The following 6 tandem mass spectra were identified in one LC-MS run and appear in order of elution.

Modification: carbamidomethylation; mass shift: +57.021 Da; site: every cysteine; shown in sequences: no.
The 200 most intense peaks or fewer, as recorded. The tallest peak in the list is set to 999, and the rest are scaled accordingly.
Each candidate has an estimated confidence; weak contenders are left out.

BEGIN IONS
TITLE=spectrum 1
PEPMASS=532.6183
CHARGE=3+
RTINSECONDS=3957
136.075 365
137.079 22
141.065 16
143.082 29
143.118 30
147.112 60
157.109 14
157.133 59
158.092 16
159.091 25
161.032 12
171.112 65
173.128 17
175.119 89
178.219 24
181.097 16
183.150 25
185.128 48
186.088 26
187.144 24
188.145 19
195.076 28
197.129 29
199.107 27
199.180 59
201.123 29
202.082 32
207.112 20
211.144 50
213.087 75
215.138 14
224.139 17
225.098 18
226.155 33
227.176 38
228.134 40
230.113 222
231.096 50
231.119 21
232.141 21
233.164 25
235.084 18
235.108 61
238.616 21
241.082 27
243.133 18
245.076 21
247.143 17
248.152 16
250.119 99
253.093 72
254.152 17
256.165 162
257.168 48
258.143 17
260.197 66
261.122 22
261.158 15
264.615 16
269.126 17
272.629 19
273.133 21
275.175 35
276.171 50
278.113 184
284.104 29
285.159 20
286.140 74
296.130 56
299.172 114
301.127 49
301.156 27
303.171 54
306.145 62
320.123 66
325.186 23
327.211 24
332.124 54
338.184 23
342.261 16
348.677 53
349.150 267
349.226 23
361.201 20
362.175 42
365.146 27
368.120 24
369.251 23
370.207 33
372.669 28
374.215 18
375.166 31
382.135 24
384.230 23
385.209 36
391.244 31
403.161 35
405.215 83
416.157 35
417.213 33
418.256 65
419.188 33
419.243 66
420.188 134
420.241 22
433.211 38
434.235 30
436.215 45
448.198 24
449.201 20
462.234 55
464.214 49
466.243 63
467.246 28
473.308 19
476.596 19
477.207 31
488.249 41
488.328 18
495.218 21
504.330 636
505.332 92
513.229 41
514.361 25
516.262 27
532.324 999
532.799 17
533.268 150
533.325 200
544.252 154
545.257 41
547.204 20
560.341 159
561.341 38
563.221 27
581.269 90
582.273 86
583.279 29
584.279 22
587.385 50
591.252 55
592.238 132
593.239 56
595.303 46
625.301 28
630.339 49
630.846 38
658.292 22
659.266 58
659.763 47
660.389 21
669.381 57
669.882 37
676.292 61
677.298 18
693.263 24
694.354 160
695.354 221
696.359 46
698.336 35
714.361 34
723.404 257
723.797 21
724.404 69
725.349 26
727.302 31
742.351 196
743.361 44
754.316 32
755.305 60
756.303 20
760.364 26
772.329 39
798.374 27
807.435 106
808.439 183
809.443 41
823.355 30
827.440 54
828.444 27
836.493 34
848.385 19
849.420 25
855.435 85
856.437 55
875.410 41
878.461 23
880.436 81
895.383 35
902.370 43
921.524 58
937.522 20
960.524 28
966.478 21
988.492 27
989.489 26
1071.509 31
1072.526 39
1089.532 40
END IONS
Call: EEFRPTIYSNVIK
Est. probability: 99%
Peak annotations: 136.075 -> imm(Y), 137.079 -> imm(Y) 13C, 147.112 -> y1, 231.096 -> a2, 241.082 -> b2-H2O, 260.197 -> y2, 272.629 -> b4-H2O++, 473.308 -> y4, 544.252 -> b4-H2O, 545.257 -> b4-H2O 13C, 560.341 -> y5, 561.341 -> y5 13C, 669.381 -> y11++, 669.882 -> y11++ 13C, 723.404 -> y6, 724.404 -> y6 13C, 742.351 -> b6-H2O, 743.361 -> b6-H2O 13C, 760.364 -> b6, 836.493 -> y7, 855.435 -> b7-H2O, 856.437 -> b7-H2O 13C
Probably mixed in: AALLLDQYR (2+), giving 143.082 -> b2, 175.119 -> y1, 256.165 -> b3, 338.184 -> y2, 369.251 -> b4, 466.243 -> y3, 581.269 -> y4, 694.354 -> y5, 807.435 -> y6

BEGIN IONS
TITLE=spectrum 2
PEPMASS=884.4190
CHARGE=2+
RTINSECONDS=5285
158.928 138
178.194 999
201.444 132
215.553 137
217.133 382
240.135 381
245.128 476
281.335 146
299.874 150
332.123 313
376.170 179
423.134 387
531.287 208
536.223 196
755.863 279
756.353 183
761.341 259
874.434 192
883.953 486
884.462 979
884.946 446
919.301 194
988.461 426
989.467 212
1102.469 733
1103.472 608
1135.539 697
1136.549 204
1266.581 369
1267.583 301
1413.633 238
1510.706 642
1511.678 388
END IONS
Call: EKPFMFNLDDENIR
Est. probability: 99%
Peak annotations: 217.133 -> internal PF-CO, 240.135 -> b2-H2O, 245.128 -> internal PF, 376.170 -> internal PFM, 531.287 -> y4, 755.863 -> y12++, 761.341 -> y6, 874.434 -> y7, 988.461 -> y8, 989.467 -> y8 13C, 1135.539 -> y9, 1136.549 -> y9 13C, 1266.581 -> y10, 1267.583 -> y10 13C, 1413.633 -> y11, 1510.706 -> y12

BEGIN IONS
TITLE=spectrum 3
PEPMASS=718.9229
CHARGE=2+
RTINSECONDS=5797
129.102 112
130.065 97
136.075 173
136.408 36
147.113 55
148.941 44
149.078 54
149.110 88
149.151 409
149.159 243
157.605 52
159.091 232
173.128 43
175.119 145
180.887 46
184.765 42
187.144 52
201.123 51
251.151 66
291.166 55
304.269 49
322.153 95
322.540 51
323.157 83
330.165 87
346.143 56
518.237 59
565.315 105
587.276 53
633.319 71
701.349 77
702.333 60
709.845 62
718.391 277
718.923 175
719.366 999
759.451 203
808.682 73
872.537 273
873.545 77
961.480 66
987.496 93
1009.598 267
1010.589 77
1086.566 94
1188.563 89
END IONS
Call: VTNLHLMLQLVR
Est. probability: 90%
Peak annotations: 173.128 -> a2, 175.119 -> y1, 201.123 -> b2, 718.923 -> prec++, 759.451 -> y6, 872.537 -> y7, 873.545 -> y7 13C, 1009.598 -> y8

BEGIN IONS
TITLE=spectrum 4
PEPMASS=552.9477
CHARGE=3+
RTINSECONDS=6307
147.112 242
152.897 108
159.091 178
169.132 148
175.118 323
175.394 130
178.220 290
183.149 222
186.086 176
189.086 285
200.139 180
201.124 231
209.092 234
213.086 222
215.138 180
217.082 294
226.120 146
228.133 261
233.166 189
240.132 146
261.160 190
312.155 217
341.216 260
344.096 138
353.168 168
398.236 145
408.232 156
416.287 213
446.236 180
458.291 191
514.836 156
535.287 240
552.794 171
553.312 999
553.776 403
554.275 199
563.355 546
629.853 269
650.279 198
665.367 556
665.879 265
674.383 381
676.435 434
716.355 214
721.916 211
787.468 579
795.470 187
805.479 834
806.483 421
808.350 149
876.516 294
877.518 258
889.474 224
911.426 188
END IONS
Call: EKYDNMAELFAVVK
Est. probability: 99%
Peak annotations: 147.112 -> y1, 240.132 -> b2-H2O, 416.287 -> y4, 563.355 -> y5, 650.279 -> b5, 676.435 -> y6, 787.468 -> y7-H2O, 805.479 -> y7, 806.483 -> y7 13C, 876.516 -> y8, 877.518 -> y8 13C

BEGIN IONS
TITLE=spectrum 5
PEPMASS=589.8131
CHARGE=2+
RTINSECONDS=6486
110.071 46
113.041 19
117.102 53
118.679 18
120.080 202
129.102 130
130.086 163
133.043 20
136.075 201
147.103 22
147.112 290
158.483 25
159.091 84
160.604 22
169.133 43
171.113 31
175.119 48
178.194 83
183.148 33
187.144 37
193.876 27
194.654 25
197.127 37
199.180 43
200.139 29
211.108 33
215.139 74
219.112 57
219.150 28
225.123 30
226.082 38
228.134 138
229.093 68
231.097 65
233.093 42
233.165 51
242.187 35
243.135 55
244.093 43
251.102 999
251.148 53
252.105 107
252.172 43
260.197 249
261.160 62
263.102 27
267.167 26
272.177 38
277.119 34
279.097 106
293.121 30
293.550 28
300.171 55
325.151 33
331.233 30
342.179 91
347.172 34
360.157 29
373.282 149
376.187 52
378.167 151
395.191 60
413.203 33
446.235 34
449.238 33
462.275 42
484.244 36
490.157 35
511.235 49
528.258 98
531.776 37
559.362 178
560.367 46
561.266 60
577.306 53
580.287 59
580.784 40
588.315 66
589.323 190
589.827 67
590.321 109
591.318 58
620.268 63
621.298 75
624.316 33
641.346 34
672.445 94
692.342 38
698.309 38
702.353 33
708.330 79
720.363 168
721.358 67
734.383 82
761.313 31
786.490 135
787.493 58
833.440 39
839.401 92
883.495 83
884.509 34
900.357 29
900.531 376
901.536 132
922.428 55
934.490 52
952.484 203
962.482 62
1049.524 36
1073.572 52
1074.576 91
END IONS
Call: DYNNLWIIK
Est. probability: 99%
Peak annotations: 129.102 -> y1-H2O, 130.086 -> y1-NH3, 136.075 -> imm(Y), 147.112 -> y1, 159.091 -> imm(W), 200.139 -> internal NL-CO, 228.134 -> internal NL, 229.093 -> internal NN, 242.187 -> y2-H2O, 251.102 -> a2, 252.105 -> a2 13C, 260.197 -> y2, 272.177 -> internal LW-CO, 279.097 -> b2, 300.171 -> internal LW, 342.179 -> internal NNL, 373.282 -> y3, 490.157 -> b4-NH3, 528.258 -> internal NNLW, 559.362 -> y4, 560.367 -> y4 13C, 620.268 -> b5, 672.445 -> y5, 786.490 -> y6, 787.493 -> y6 13C, 900.531 -> y7, 901.536 -> y7 13C

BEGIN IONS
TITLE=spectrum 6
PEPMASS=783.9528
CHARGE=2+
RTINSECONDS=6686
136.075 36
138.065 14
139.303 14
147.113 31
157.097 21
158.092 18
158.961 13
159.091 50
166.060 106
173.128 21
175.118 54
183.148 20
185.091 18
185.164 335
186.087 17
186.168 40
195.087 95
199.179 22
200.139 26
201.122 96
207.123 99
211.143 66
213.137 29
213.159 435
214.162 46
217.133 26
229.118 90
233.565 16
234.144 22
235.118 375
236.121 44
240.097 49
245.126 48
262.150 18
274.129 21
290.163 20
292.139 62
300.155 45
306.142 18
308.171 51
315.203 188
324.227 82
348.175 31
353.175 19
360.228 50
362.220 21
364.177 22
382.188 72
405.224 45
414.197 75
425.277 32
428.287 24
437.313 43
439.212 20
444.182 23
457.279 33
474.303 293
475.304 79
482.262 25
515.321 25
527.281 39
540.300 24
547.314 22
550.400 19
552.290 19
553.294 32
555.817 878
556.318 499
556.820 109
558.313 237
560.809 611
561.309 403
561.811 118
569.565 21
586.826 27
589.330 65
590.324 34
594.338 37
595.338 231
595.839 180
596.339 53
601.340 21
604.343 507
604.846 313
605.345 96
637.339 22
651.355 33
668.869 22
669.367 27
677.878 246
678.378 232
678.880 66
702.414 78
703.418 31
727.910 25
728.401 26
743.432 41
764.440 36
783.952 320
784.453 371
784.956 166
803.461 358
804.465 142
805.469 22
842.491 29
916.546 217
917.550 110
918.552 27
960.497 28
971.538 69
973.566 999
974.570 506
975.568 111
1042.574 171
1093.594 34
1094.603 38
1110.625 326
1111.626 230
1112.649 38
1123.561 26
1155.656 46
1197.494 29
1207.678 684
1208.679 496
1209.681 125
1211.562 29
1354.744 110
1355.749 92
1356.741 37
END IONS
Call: IVFPHGITLDLVSR
Est. probability: 99%
Peak annotations: 158.092 -> y1-NH3, 175.118 -> y1, 185.164 -> a2, 186.168 -> a2 13C, 195.087 -> internal HG, 201.122 -> internal LD-CO, 207.123 -> internal PH-CO, 213.159 -> b2, 214.162 -> b2 13C, 229.118 -> internal LD, 235.118 -> internal PH, 236.121 -> internal PH 13C, 245.126 -> y2-NH3, 262.150 -> y2, 292.139 -> internal PHG, 308.171 -> internal HGI, 360.228 -> b3, 382.188 -> internal FPH, 405.224 -> internal PHGI, 439.212 -> internal FPHG, 457.279 -> b4, 474.303 -> y4, 475.304 -> y4 13C, 555.817 -> y10++, 556.318 -> y10++ 13C, 556.820 -> y10++ 13C2, 589.330 -> y5, 594.338 -> b5, 595.338 -> y11-H2O++, 595.839 -> y11-H2O++ 13C, 596.339 -> y11-H2O++ 13C2, 604.343 -> y11++, 604.846 -> y11++ 13C, 605.345 -> y11++ 13C2, 651.355 -> b6, 668.869 -> y12-H2O++, 669.367 -> y12-NH3++, 677.878 -> y12++, 678.378 -> y12++ 13C, 678.880 -> y12++ 13C2, 702.414 -> y6, 703.418 -> y6 13C, 764.440 -> b7, 783.952 -> prec++, 784.453 -> prec++ 13C, 784.956 -> prec++ 13C2, 803.461 -> y7, 804.465 -> y7 13C, 805.469 -> y7 13C2, 916.546 -> y8, 917.550 -> y8 13C, 918.552 -> y8 13C2, 973.566 -> y9, 974.570 -> y9 13C, 975.568 -> y9 13C2, 1093.594 -> b10, 1094.603 -> b10 13C, 1110.625 -> y10, 1111.626 -> y10 13C, 1207.678 -> y11, 1208.679 -> y11 13C, 1209.681 -> y11 13C2, 1354.744 -> y12, 1355.749 -> y12 13C, 1356.741 -> y12 13C2

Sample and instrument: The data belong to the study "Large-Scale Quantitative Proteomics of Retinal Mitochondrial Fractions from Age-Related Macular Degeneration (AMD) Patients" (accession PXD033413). Sample from Homo sapiens. The sample: material: retinal pigment epithelium, organelle-enriched fraction; clinical group: no AMD (Minnesota Grading System stage 1). Proteolysis was carried out with trypsin. Run on Orbitrap Fusion Lumos.